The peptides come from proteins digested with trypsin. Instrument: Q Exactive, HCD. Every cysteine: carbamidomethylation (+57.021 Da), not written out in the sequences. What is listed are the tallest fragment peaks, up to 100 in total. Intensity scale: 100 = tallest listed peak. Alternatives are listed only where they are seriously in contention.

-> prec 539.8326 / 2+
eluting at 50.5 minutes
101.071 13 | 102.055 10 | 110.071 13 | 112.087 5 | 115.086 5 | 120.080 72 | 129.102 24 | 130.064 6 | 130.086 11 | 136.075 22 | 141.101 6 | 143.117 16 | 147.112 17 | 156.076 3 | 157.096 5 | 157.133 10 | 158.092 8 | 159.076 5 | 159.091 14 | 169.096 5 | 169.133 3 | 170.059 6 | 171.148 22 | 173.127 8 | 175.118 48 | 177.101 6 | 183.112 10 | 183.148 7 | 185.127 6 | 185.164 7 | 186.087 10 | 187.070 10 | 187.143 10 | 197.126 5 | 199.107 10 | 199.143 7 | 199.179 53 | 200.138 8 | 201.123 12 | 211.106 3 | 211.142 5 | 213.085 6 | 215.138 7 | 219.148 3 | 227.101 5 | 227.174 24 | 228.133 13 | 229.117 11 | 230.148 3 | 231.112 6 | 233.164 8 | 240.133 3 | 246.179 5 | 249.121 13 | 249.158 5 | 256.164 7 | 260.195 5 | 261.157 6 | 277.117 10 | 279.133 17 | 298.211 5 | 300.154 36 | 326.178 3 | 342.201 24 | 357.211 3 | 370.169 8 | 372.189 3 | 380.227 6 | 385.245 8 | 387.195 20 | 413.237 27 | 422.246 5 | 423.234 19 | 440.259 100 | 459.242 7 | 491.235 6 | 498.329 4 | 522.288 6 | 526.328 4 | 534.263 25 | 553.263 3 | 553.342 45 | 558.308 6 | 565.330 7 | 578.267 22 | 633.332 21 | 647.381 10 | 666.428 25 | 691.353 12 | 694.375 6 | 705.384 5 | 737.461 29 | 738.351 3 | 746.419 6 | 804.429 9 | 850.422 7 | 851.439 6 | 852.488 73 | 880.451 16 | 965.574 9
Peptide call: ILDALLPPAR
Chance of being right: 99%
Theoretical neutral mass: 1077.6546 Da | Precursor error: -3.7 ppm | Neutral mass: 1077.651 Da | Residues whose order the peaks leave open: P7-A9
Fragment ions: 112.09 -> immonium R-NH3, 158.09 -> y1-NH3, 175.12 -> y1, 199.18 -> a2, 227.17 -> b2, 298.21 -> internal ALL, 300.15 -> internal LDA, 326.18 -> y3-NH3, 342.20 -> b3, 385.25 -> a4, 413.24 -> b4, 422.25 -> y4-H2O, 423.23 -> y4-NH3, 440.26 -> y4, 553.34 -> y5, 666.43 -> y6, 737.46 -> y7, 852.49 -> y8, 965.57 -> y9